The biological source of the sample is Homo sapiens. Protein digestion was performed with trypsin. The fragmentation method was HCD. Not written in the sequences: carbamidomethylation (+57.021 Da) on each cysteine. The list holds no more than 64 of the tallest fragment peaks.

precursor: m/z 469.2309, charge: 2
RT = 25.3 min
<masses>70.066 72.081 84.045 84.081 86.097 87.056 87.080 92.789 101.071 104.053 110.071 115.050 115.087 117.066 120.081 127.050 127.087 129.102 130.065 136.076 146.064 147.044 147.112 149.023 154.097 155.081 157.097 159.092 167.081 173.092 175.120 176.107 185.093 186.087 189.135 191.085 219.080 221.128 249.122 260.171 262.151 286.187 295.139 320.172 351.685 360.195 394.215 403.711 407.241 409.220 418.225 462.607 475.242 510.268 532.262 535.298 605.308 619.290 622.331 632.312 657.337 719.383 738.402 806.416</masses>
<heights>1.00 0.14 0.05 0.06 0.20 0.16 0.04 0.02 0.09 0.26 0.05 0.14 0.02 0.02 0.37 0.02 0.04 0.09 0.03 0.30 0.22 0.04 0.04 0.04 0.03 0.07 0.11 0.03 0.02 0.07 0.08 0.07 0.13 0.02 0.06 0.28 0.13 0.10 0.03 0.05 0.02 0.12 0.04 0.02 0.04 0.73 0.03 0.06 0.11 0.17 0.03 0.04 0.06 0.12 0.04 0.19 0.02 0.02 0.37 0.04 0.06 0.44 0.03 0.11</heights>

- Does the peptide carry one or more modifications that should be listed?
  Yes. The peptide carries the following: methylation on R8.

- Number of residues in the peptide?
  The peptide is 8 residues long.

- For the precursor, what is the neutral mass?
  936.447 Da; that is (m/z − 1.00728) times 2.

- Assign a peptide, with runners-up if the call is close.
  MSPSQFAR[Methyl]
How sure: 0.99

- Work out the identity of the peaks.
  m/z 70.066: immonium P
m/z 84.045: immonium Q-NH3
m/z 101.071: immonium Q
m/z 104.053: immonium M
m/z 120.081: immonium F
m/z 157.097: int(SP-CO)
m/z 167.081: int(SP-H2O)
m/z 185.093: int(SP)
m/z 189.135: y1
m/z 191.085: a2
m/z 219.080: b2
m/z 260.171: y2
m/z 351.685: y6-NH3²⁺
m/z 360.195: y6²⁺
m/z 403.711: y7²⁺
m/z 407.241: y3
m/z 535.298: y4
m/z 605.308: y5-NH3
m/z 622.331: y5
m/z 719.383: y6
m/z 806.416: y7

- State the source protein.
  Protein PAT1 homolog 1 (PATL1, Q86TB9), residues 277 to 284.